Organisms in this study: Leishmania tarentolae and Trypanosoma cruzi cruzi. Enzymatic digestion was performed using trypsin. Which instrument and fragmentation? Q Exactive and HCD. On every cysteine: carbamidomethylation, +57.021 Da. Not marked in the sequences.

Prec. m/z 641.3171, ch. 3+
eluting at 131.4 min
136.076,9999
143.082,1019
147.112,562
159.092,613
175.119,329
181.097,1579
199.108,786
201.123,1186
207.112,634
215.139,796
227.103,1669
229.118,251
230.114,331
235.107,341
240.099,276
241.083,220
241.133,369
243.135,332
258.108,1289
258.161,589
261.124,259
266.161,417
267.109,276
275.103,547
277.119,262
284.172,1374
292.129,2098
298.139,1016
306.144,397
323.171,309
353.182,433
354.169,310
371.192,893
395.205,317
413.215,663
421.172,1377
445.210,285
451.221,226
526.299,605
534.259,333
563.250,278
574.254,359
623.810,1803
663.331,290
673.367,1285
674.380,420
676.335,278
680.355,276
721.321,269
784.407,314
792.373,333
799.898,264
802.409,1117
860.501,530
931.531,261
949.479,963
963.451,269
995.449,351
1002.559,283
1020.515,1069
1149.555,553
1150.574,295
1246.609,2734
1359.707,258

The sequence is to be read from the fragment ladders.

Precursor neutral mass is 1920.929 Da (m/z 641.3171, charge state 3+).

For the y series, read from the C-terminus and start from water plus a proton (19.018):
y1 147.112: +128.094 = K
y2 284.172: +137.060 = H
y3 413.215: +129.043 = E
y4 526.299: +113.084 = L/I
y5 673.367: +147.068 = F
y6 802.409: +129.042 = E
y7 949.479: +147.070 = F
y8 1020.515: +71.036 = A
y9 1149.555: +129.040 = E
y10 1246.609: +97.054 = P
y11 1359.707: +113.098 = L/I
End of the y ladder to MH+: 562.23 = an open gap

The b ions, taken from the N-terminus, build up from a proton (1.007):
b2 143.082: +142.075 = a gap consistent with A + A
b3 306.144: +163.062 = Y
b5 563.250: +257.106 = a gap that may be A + W, or E + Q (this step gives no order)
b6 676.335: +113.085 = L/I

That gives [142.075]Y[257.106]LPEAFEFLEHK; these steps do not settle the rest. Leu and Ile weigh the same, so both are written L.

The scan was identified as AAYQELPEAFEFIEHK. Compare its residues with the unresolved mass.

AA accounts for the 142.075 gap (calc. 142.074).
QE accounts for the 257.106 gap (calc. 257.101).
Its calculated mass is 1920.926 Da, and the precursor gives 1920.929.

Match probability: 99%
Ions assigned: 147.112 is y(1)+, 284.172 is y(2)+, 413.215 is y(3)+, 207.112 is y(3)++, 526.299 is y(4)+, 673.367 is y(5)+, 802.409 is y(6)+, 949.479 is y(7)+, 1020.515 is y(8)+, 1149.555 is y(9)+, 1246.609 is y(10)+, 623.810 is y(10)++, 1359.707 is y(11)+, 680.355 is y(11)++, 143.082 is b(2)+, 306.144 is b(3)+, 563.250 is b(5)+, 676.335 is b(6)+, 266.161 is y(2)-H2O+, 395.205 is y(3)-H2O+, 784.407 is y(6)-H2O+, 799.898 is y(13)-H2O++, 199.108 is internal-PE-CO, 215.139 is internal-EL-CO, 227.103 is internal-PE, 230.114 is internal-QE-CO, 235.107 is internal-AY, 240.099 is internal-QE-H2O, 243.135 is internal-EL, 258.108 is internal-QE, 267.109 is internal-EH, 277.119 is internal-FE, 292.129 is internal-YQ, 298.139 is internal-PEA, 353.182 is internal-QEL-H2O, 371.192 is internal-QEL, 421.172 is internal-YQE, 445.210 is internal-PEAF, 534.259 is internal-YQEL, 574.254 is internal-PEAFE, 721.321 is internal-PEAFEF, 136.076 is imm. Y